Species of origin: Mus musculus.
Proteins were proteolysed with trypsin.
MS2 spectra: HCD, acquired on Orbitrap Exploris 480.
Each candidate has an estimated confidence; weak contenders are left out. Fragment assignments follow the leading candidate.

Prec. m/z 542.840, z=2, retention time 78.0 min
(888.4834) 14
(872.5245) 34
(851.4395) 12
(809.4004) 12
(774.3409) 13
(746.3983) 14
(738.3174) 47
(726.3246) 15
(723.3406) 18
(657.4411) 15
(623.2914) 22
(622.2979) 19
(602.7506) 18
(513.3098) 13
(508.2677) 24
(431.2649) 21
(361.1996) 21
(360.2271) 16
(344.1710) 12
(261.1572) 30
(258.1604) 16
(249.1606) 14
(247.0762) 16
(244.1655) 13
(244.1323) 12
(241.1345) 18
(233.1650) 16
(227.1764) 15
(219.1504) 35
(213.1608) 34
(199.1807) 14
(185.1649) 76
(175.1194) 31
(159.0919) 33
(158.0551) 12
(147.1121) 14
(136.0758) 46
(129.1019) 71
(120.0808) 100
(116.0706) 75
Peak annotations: 147.1121: y1 +K, 261.1572: y2 +N, 360.2271: y3 +V, 431.2649: y4 +A, 657.4411: y6 +LL, 872.5245: y8 +NT, 213.1608: b2 +VL, 129.1019: y1-H2O, 244.1323: y2-NH3, 185.1649: a2
Rank 1: VLNTLLAVNK (99%)
Molecular formula: C49H89N13O14 | Theoretical neutral mass: 1083.6652 Da | Cleavages seen: 6 of 9 | Protein: Rho guanine nucleotide exchange factor 6 (Arhgef6, Q8K4I3) | Neutral mass: 1083.665 Da